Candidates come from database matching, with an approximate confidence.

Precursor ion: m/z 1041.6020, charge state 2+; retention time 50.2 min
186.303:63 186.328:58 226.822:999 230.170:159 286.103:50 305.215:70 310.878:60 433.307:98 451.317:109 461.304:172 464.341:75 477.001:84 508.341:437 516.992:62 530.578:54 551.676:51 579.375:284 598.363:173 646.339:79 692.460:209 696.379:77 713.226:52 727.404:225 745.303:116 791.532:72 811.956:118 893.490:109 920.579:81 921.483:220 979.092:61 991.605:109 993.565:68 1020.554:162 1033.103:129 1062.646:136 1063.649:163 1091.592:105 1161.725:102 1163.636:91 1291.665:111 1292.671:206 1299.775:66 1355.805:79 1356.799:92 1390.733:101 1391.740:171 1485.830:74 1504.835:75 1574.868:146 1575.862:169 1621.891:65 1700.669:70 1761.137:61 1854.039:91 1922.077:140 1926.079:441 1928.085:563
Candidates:
1. [+304.2071]-GVHEGHVAAEVIAGK[+304.2071] 0.99
Chemical formula: C80[13C]14H154N22[15N]4O26
Calculated monoisotopic mass: 2081.1879 Da
Backbone bonds with an ion: 12 of 14
Neutral mass: 2081.189 Da
Identified fragments:
ion	m/z
cleaved tag	305.22
a2+	433.31
y1+	451.32
b2+	461.30
y2+	508.34
y3+	579.38
b3+	598.36
b10++	646.34
y4+	692.46
b4+	727.40
y5+	791.53
a6+	893.49
y6+	920.58
b6+	921.48
y7+	991.61
b7+	1020.55
p-NH3++	1033.10
y8+	1062.65
y8+ isotope	1063.65
b8+	1091.59
y9+	1161.73
b10+	1291.67
y11+	1355.81
y11+ isotope	1356.80
b11+	1390.73
b12-H2O+	1485.83
b13+	1574.87
b13+ isotope	1575.86
y13+	1621.89

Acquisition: Peptides were generated by digestion with trypsin. Data were collected on Orbitrap Fusion Lumos.